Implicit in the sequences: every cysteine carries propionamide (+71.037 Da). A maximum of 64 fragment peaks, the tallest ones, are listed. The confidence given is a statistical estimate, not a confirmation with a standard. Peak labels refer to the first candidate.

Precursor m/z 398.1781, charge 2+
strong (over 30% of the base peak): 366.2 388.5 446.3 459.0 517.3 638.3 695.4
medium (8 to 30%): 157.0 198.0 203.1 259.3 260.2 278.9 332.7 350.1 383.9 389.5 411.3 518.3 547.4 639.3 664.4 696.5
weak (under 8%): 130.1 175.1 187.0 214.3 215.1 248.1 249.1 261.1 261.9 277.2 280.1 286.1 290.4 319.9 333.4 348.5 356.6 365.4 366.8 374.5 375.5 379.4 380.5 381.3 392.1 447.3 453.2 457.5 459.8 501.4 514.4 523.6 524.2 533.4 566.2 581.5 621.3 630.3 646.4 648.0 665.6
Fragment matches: y1 +R 175.1, y2 +D 290.4, y4 +GV 446.3, y5 +A 517.3, y5^2+ 259.3, y6 +M(ox) 664.4, y6^2+ 332.7, b2 +MM(ox) 278.9, b3 +A 350.1, b6 +GVD 621.3, y6-H2O 646.4, y4 M+1 447.3, y5 M+1 518.3
ID: MM(ox)AGVDR
Confidence: good
Lower-ranked matches: M(ox)MAGVDR [speculative]
Same sequence; the site is what is uncertain.
Theoretical neutral mass: 794.3415 Da | Mass error: +0.2 ppm | Taxon: Eubacterium maltosivorans

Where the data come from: Species sampled: Eubacterium maltosivorans. Experimental condition: material: cells; time: late exponential phase. Cleavage enzyme: trypsin. Instrument used: LTQ Orbitrap. Fragmentation used: CID. Fragments were measured at unit resolution, so match them within 0.5 m/z.